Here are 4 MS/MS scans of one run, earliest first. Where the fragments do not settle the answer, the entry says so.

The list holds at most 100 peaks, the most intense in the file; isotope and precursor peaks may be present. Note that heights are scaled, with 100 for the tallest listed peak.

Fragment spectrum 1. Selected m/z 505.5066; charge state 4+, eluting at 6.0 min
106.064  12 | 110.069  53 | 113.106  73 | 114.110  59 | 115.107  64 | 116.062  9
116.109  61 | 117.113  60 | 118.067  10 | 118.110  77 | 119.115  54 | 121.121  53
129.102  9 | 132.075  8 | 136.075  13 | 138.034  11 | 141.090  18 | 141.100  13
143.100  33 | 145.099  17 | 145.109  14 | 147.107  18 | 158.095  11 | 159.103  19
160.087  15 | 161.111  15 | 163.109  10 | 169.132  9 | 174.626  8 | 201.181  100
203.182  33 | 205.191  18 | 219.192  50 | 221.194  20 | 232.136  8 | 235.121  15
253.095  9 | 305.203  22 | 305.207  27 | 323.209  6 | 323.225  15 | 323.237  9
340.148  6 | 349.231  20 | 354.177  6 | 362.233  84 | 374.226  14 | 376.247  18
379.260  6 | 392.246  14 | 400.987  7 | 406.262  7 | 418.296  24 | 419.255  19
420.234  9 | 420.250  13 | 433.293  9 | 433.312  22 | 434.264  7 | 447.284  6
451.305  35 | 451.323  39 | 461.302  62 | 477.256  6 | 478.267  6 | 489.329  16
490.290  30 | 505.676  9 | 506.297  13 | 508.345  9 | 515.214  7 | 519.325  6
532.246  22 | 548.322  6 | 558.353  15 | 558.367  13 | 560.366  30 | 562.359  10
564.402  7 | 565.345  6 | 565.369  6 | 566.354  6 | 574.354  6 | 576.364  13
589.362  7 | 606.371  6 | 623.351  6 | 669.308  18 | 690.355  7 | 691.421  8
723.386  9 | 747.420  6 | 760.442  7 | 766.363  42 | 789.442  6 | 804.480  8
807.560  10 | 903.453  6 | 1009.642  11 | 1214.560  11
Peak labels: 232.136: y(2) | 532.246: y(6) | 669.308: y(7) | 766.363: y(8) | 340.148: y(10)^3+ | 1214.560: y(12) | 362.233: b(1) | 461.302: b(2) | 560.366: b(3) | 691.421: b(4) | 158.095: y(1)-17 | 515.214: y(6)-17 | 433.312: a(2) | 110.069: H immonium | 113.106: tag reporter | 114.110: tag reporter | 115.107: tag reporter | 116.109: tag reporter | 117.113: tag reporter | 118.110: tag reporter | 119.115: tag reporter | 121.121: tag reporter
Leading candidate: [iTRAQ8plex]-GVVMNPVDHPHGGGEGR (prob. 99%)

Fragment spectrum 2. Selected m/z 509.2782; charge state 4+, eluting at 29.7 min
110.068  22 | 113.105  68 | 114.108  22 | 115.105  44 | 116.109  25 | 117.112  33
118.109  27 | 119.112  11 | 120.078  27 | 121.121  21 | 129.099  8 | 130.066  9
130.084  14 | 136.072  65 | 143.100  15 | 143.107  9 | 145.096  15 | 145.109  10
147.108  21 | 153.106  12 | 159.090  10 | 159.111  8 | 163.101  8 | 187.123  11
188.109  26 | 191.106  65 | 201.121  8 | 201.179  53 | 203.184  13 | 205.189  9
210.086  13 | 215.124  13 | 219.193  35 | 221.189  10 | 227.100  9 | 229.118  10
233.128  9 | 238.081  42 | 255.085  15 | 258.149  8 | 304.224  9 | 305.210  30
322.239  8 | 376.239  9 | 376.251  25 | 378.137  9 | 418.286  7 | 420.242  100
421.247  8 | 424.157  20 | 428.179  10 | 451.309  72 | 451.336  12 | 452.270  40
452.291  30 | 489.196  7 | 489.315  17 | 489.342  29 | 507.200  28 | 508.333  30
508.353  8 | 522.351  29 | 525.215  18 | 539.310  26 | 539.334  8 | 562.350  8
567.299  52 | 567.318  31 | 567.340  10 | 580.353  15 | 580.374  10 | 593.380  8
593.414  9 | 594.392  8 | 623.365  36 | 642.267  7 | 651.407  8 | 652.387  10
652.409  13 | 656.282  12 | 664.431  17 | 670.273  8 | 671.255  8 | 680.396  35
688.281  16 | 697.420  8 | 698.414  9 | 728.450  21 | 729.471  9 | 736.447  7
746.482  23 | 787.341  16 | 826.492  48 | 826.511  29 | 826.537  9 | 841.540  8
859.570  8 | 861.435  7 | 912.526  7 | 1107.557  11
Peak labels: 580.353: y(2) | 651.407: y(3) | 1107.557: b(7) | 562.350: y(2)-18 | 861.435: b(5)-18 | 305.210: whole tag | 113.105: tag reporter | 114.108: tag reporter | 115.105: tag reporter | 116.109: tag reporter | 117.112: tag reporter | 118.109: tag reporter | 119.112: tag reporter | 121.121: tag reporter
Leading candidate: [iTRAQ8plex]-FPENSVELYAEK[iTRAQ8plex] (prob. 90%)

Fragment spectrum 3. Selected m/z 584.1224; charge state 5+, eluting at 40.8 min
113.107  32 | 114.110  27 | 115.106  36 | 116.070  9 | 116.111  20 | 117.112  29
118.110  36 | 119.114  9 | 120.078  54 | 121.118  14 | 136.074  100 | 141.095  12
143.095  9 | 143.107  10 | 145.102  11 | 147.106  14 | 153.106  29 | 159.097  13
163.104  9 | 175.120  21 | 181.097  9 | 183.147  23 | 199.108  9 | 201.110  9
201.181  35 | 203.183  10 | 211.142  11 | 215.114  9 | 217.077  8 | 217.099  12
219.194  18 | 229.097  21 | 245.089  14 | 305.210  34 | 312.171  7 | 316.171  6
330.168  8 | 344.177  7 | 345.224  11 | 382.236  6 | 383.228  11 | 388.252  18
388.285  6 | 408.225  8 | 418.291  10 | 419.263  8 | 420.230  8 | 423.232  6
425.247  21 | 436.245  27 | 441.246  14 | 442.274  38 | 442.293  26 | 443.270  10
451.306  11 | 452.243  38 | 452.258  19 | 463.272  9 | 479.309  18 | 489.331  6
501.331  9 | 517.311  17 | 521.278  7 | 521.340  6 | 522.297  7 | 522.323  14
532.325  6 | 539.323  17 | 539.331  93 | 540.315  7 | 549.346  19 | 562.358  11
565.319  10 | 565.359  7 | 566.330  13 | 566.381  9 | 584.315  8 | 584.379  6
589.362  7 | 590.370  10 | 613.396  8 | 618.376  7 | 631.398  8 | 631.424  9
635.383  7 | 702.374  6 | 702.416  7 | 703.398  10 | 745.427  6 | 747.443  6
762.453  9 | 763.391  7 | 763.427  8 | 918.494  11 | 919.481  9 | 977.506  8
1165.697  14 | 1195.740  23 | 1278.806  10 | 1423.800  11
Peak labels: 175.120: y(1) | 345.224: y(3) | 442.274: y(4) | 539.331: y(5) | 452.243: b(1) | 565.319: b(2) | 763.427: b(4) | 1195.740: b(5) | 1423.800: b(7) | 215.114: y(2)-17 | 425.247: y(4)-17 | 522.297: y(5)-17 | 501.331: b(2)-64 | 745.427: b(4)-18 | 589.362: b(5)-18^2+ | 703.398: b(7)-18^2+ | 136.074: Y immonium | 305.210: whole tag | 113.107: tag reporter | 114.110: tag reporter | 115.106: tag reporter | 116.111: tag reporter | 117.112: tag reporter | 118.110: tag reporter | 119.114: tag reporter | 121.118: tag reporter
Leading candidate: [iTRAQ8plex]-M[Oxidation]IPTK[iTRAQ8plex]PMVVETFSEYPPLGR (prob. 80%); or [iTRAQ8plex]-MIPTK[iTRAQ8plex]PM[Oxidation]VVETFSEYPPLGR (prob. 10%)
The peaks do not settle the modification site.

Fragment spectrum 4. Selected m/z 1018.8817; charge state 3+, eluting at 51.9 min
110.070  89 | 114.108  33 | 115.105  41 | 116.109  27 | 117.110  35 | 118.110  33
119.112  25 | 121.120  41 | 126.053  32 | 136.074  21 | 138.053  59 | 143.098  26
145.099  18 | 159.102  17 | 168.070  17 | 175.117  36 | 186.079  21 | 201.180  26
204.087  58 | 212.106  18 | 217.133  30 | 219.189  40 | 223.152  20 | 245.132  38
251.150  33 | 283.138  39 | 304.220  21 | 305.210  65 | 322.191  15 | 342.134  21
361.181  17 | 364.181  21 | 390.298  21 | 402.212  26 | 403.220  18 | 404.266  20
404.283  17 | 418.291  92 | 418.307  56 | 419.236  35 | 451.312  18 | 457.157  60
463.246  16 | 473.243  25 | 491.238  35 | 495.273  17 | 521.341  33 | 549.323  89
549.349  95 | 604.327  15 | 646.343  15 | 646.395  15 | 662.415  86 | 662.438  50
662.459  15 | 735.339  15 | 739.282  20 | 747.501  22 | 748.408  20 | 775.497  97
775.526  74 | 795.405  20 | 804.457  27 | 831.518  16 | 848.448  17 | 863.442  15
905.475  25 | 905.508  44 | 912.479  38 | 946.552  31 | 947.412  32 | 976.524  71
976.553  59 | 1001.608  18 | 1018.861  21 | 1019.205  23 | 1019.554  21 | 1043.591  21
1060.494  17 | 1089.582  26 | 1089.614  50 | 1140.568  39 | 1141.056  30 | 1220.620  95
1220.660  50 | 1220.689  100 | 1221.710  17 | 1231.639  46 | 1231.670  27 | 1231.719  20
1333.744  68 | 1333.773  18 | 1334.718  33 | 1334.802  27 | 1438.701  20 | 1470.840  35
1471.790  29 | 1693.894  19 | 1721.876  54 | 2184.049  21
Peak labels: 175.117: y(1) | 322.191: y(2) | 419.236: y(3) | 905.475: y(9) | 976.524: y(10) | 1089.614: y(11) | 1220.660: y(12) | 1333.744: y(13) | 912.479: y(18)^2+ | 1140.568: y(22)^2+ | 418.291: b(1) | 549.349: b(2) | 662.415: b(3) | 775.497: b(4) | 1001.608: b(6) | 1231.670: b(8) | 1721.876: b(13) | 402.212: y(3)-17 | 473.243: y(4)-17 | 390.298: a(1) | 521.341: a(2) | 1693.894: a(13) | 283.138: internal PNA | 457.157: internal PEDD | 491.238: internal PNAAH | 495.273: internal HIMI | 110.070: H immonium | 114.108: tag reporter | 115.105: tag reporter | 116.109: tag reporter | 117.110: tag reporter | 118.110: tag reporter | 119.112: tag reporter | 121.120: tag reporter
Leading candidate: [iTRAQ8plex]-IMLLPEDDPNAAHIMIATGTGVAPFR (prob. 99%)

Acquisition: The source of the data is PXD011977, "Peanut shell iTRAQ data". Organism: Arachis hypogaea. Experimental condition: run type: fraction series; material: shell; extract: high-pH reversed-phase peptide fraction; itraq channels: mixed treatment conditions. Enzymatic digestion was performed using trypsin. Data were collected on TripleTOF 5600.